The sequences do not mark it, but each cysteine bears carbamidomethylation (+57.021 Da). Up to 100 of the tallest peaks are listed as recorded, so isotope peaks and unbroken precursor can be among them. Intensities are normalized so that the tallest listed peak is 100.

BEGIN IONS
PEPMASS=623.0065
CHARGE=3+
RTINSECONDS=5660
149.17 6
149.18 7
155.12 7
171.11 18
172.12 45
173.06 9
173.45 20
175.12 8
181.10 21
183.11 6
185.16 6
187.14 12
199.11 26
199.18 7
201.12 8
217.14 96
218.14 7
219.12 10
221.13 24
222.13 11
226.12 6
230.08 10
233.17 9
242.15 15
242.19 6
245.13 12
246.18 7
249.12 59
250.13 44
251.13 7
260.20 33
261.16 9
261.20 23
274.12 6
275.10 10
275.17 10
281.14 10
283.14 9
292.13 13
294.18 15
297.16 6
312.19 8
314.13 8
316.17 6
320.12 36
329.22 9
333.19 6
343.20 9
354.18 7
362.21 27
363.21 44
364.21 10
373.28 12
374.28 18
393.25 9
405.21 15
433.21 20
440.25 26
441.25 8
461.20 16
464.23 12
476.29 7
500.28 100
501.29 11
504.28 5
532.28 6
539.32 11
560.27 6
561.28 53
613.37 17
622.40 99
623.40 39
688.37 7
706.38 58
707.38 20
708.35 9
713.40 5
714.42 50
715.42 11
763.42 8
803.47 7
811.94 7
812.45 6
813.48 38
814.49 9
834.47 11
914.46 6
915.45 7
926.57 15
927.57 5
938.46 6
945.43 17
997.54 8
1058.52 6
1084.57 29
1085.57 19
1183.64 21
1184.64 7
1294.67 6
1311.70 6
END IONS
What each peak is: 217.14 = a2, 706.38 = y6, 1084.57 = y9, 440.25 = internal PTLQ, 1183.64 = y10, 707.38 = y6 isotope, 1085.57 = y9 isotope, 461.20 = internal PTDF, 294.18 = internal LPT-H2O, 245.13 = b2, 834.47 = y7, 539.32 = internal PTLQV, 393.25 = y3, 343.20 = internal TLQ, 997.54 = y8, 314.13 = internal PTD, 312.19 = internal LPT, 441.25 = internal PTLQ isotope, 763.42 = y13++, 811.94 = y14++, 218.14 = a2 isotope, 1184.64 = y10 isotope, 688.37 = y6-H2O, 246.18 = y2, 1294.67 = y11-NH3, 560.27 = internal PTDFV, 812.45 = y14++ isotope, 1311.70 = y11
Top hit: MLPTLQVSYKPTDFVK
Certainty: confident
Share of listed intensity explained: 26%
Bonds covered: 10 of 15
From protein: Major outer membrane protein (HMPREF0397_1003, D5RCR8)
Species: Fusobacterium nucleatum
Observed mass: 1865.998 Da
Peptide ends: one end was not made by the enzyme

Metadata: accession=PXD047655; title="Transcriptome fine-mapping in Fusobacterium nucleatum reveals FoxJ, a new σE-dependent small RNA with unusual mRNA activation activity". The specimen is from Fusobacterium nucleatum subsp. nucleatum ATCC 23726. The study maps transcript 5' and 3' ends in Fusobacterium nucleatum and characterises FoxJ, a sigma E-dependent small RNA. Proteomics compared cells overexpressing FoxJ from a plasmid with empty-plasmid controls, by analysis of an excised SDS gel band and by label-free total proteome analysis. The sample: strain: ATCC 23726; material: cells; genome: NZ_CP028109.1. Digestion protease: trypsin. Spectra from Orbitrap Fusion, fragmentation method HCD.